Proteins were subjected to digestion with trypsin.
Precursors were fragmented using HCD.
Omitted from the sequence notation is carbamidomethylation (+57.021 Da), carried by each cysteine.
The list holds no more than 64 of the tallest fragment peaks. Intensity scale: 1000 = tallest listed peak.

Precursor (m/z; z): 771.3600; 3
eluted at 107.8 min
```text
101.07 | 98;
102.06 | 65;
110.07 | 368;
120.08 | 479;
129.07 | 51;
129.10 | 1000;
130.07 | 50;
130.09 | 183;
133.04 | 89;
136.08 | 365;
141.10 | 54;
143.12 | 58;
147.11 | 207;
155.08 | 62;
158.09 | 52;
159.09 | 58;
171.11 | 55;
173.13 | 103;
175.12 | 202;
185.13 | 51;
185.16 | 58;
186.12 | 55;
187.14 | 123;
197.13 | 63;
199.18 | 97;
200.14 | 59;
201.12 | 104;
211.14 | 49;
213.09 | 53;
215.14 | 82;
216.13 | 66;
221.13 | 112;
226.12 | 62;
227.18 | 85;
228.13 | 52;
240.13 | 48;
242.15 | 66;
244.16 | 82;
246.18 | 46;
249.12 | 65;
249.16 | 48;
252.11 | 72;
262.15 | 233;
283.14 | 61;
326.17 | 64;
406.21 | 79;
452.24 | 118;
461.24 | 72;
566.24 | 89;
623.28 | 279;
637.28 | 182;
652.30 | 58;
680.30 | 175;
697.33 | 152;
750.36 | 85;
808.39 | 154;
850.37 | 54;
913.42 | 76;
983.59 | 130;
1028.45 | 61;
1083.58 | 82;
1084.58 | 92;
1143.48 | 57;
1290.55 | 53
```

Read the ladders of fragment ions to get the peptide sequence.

With a charge of 3+, the precursor at m/z 771.3600 amounts to 2311.058 Da as a neutral molecule.

y series, read from the C-terminus, beginning at water plus a proton (19.018):
y1 147.11: +128.09 = K
y2 246.18: +99.07 = V
y3 406.21: +160.03 = C(+57.02)
y4 566.24: +160.03 = C(+57.02)
y5 637.28: +71.04 = A
y6 750.36: +113.08 = L/I
y7 913.42: +163.06 = Y
y8 1028.45: +115.03 = D
y9 1143.48: +115.03 = D
y10 1290.55: +147.07 = F
Interval from the last y ion to the full peptide (MH+): 1021.52 = a stretch that the mass alone does not identify

The b ions, taken from the N-terminus, build up from a proton (1.007):
b(n) 623.28: +622.27 = a stretch that the mass alone does not identify
b(n) 680.30: +57.02 = G
b(n) 808.39: +128.09 = K

Joining the ladders at b 808.39 and y 1290.55: 214.13 = a gap that could be L/I + T

These singly charged ions give only part of the sequence: [622.27]GK[214.13]FDDYLACCVK. Each L may be isoleucine.

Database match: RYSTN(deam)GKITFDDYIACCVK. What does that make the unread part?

- RYSTN(deam): calculated 622.271, observed 622.27
- IT: calculated 214.132, observed 214.13
Peptide mass: 2311.061 Da (calculated).

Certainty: 0.99
Peak assignments: 120.08 (immonium F), 129.10 (y1-H2O+), 130.09 (y1-NH3+), 133.04 (immonium C(cam)), 136.08 (immonium Y), 147.11 (y1+), 246.18 (y2+), 406.21 (y3+), 452.24 (b8-H2O++), 461.24 (b8++), 566.24 (y4+), 623.28 (b5+), 637.28 (y5+), 652.30 (a6+), 680.30 (b6+), 750.36 (y6+), 808.39 (b7+), 913.42 (y7+), 1028.45 (y8+), 1143.48 (y9+), 1290.55 (y10+)